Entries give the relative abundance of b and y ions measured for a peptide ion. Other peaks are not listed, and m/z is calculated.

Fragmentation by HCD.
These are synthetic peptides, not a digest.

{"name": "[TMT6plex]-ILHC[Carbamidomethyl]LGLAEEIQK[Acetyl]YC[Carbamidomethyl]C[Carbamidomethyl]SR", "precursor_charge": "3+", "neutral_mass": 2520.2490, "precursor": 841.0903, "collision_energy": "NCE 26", "mzs": [343.254, 377.218, 422.182, 433.760, 462.270, 518.812, 522.224, 554.331, 582.212, 593.397, 618.852, 683.374, 739.916, 745.276, 803.945, 888.998, 915.381, 970.529, 1036.617, 1043.440, 1156.524, 1285.566, 1414.609, 1485.646], "intensities": [7, 8, 8, 6, 47, 38, 6, 40, 18, 8, 36, 100, 34, 37, 25, 34, 31, 6, 7, 35, 15, 8, 7, 9], "ann": ["b1", "b4(2+)", "y3", "b5(2+)", "b6(2+)", "b7(2+)", "y7(2+)", "b8(2+)", "y4", "b3", "b9(2+)", "b10(2+)", "b11(2+)", "y5", "b12(2+)", "b13(2+)", "y6", "b14(2+)", "b7", "y7", "y8", "y9", "y10", "y11"]}

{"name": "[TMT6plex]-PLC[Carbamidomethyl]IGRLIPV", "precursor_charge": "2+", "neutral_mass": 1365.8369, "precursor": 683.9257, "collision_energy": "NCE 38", "mzs": [118.086, 215.139, 328.223, 440.307, 463.776, 464.276, 520.318, 520.818, 576.860, 600.338, 625.386, 654.430, 713.422, 767.514, 770.443, 927.544, 1040.629, 1152.712], "intensities": [4, 71, 41, 11, 60, 16, 100, 34, 51, 18, 18, 8, 17, 4, 5, 9, 8, 13], "ann": ["y1", "y2", "y3", "b2", "b6(2+)", "y8(2+)", "b7(2+)", "y9(2+)", "b8(2+)", "b3", "b9(2+)", "y6", "b4", "y7", "b5", "y8", "y9", "b8"]}

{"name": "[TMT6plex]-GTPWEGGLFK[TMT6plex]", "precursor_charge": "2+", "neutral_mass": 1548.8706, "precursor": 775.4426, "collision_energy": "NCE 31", "mzs": [287.192, 376.276, 388.239, 523.344, 581.827, 632.350, 636.428, 671.371, 693.450, 750.471, 800.414, 857.435, 879.514, 914.457, 1027.541, 1065.593, 1162.646, 1174.609, 1263.693], "intensities": [16, 55, 92, 26, 13, 5, 13, 13, 12, 61, 42, 5, 25, 14, 17, 4, 100, 22, 4], "ann": ["b1", "y1", "b2", "y2", "y8(2+)", "y9(2+)", "y3", "b4", "y4", "y5", "b5", "b6", "y6", "b7", "b8", "y7", "y8", "b9", "y9"]}

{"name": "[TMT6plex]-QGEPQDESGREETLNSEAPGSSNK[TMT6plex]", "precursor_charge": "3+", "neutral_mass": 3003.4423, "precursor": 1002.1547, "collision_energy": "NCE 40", "mzs": [358.229, 376.276, 409.732, 415.250, 490.319, 544.293, 577.351, 657.318, 664.383, 721.404, 769.404, 786.360, 818.457, 836.884, 884.431, 889.494, 993.964, 1013.474, 1058.485, 1061.016, 1100.506, 1105.569, 1231.086], "intensities": [44, 36, 11, 26, 25, 90, 22, 8, 14, 23, 12, 7, 100, 6, 37, 32, 7, 18, 16, 9, 7, 9, 7], "ann": ["b1", "y1", "y6(2+)", "b2", "y2", "b3", "y3", "b10(2+)", "y4", "y5", "b5", "b12(2+)", "y6", "b13(2+)", "b6", "y7", "b16(2+)", "b7", "b17(2+)", "y18(2+)", "b8", "y9", "y21(2+)"]}

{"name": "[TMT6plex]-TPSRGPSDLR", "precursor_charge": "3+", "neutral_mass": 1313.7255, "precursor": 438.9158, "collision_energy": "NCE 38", "mzs": [175.119, 288.203, 294.161, 331.218, 336.206, 364.716, 403.230, 456.759, 490.262, 492.765, 514.272, 570.814, 587.315, 644.336], "intensities": [24, 100, 4, 15, 8, 2, 1, 3, 5, 7, 91, 4, 6, 10], "ann": ["y1", "y2", "y5(2+)", "b1", "b4(2+)", "b5(2+)", "y3", "b7(2+)", "y4", "y9(2+)", "b8(2+)", "b9(2+)", "y5", "y6"]}

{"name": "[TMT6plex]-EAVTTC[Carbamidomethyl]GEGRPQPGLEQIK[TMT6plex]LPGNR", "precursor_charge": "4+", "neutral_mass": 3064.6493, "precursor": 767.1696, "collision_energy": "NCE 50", "mzs": [175.119, 289.162, 346.183, 359.213, 430.250, 443.236, 457.293, 529.318, 556.320, 577.864, 630.366, 645.819, 727.438, 731.414, 775.964, 835.412, 891.444, 913.578, 948.466, 956.475, 1020.505, 1026.662, 1077.508, 1134.530, 1154.721, 1283.763, 1550.922], "intensities": [44, 4, 6, 82, 100, 63, 2, 69, 19, 2, 32, 3, 1, 12, 4, 8, 6, 7, 7, 5, 3, 4, 6, 5, 3, 2, 6], "ann": ["y1", "y2", "y3", "b1", "b2", "y4", "y6(2+)", "b3", "y5", "y8(2+)", "b4", "b10(2+)", "y11(2+)", "b5", "y12(2+)", "b14(2+)", "b6", "y6", "b7", "b16(2+)", "b17(2+)", "y7", "b8", "b9", "y8", "y9", "y12"]}

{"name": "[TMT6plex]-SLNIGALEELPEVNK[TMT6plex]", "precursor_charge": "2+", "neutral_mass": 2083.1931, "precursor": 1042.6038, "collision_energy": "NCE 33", "mzs": [317.202, 376.276, 430.286, 490.319, 544.329, 589.387, 657.413, 714.435, 718.430, 785.472, 815.482, 898.556, 928.567, 1027.599, 1057.609, 1156.641, 1186.652, 1269.725, 1299.736, 1370.773, 1427.794, 1495.821, 1540.878, 1594.889, 1654.921], "intensities": [26, 33, 29, 39, 63, 27, 46, 22, 3, 33, 100, 22, 22, 20, 14, 28, 14, 27, 9, 5, 15, 3, 3, 1, 2], "ann": ["b1", "y1", "b2", "y2", "b3", "y3", "b4", "b5", "y4", "b6", "y5", "b7", "y6", "b8", "y7", "b9", "y8", "b10", "y9", "y10", "y11", "b12", "y12", "b13", "y13"]}